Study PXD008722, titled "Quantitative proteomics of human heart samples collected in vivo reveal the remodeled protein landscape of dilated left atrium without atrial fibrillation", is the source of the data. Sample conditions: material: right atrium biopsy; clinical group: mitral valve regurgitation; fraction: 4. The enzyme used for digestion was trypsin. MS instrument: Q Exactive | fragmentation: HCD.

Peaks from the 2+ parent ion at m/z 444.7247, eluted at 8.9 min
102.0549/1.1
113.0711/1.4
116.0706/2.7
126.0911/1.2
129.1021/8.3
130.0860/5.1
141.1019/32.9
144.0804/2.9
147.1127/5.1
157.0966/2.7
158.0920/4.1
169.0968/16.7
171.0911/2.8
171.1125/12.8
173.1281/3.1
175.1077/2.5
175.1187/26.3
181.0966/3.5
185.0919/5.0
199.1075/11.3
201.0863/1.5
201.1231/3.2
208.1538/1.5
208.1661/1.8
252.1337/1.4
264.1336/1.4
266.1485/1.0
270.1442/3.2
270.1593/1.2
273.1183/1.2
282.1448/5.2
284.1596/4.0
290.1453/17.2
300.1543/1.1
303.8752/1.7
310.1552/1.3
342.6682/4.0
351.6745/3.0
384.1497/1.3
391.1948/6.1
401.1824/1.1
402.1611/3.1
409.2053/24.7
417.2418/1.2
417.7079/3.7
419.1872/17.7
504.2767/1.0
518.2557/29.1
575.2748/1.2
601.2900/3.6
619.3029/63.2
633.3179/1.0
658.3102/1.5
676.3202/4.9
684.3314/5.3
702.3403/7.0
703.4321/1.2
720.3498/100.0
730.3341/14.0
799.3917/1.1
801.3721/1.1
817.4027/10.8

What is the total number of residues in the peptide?
Residue count: 8.

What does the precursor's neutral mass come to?
The m/z less the proton mass (1.00728), all multiplied by 2, is 887.435 Da.

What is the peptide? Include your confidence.
APTTVEDR
P(correct): 99%
Competing matches: none close

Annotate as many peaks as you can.
175.12 = y1; 290.15 = y2; 419.19 = y3; 518.26 = y4; 619.30 = y5; 310.16 = y5++; 720.35 = y6; 817.40 = y7; 409.21 = y7++; 169.10 = b2; 270.14 = b3; 158.09 = y1-NH3; 273.12 = y2-NH3; 402.16 = y3-NH3; 601.29 = y5-H2O; 702.34 = y6-H2O; 351.67 = y6-H2O++; 799.39 = y7-H2O; 252.13 = b3-H2O; 141.10 = a2; 171.11 = PT-CO internal; 173.13 = TV-CO internal; 181.10 = PT-H2O internal; 199.11 = PT internal; 201.12 = TV internal; 282.14 = PTT-H2O internal; 300.15 = PTT internal; 102.05 = imm. E

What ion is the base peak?
Assignment for m/z 720.3498: y6, i.e. the last 6 residues (TTVEDR), charge 1+.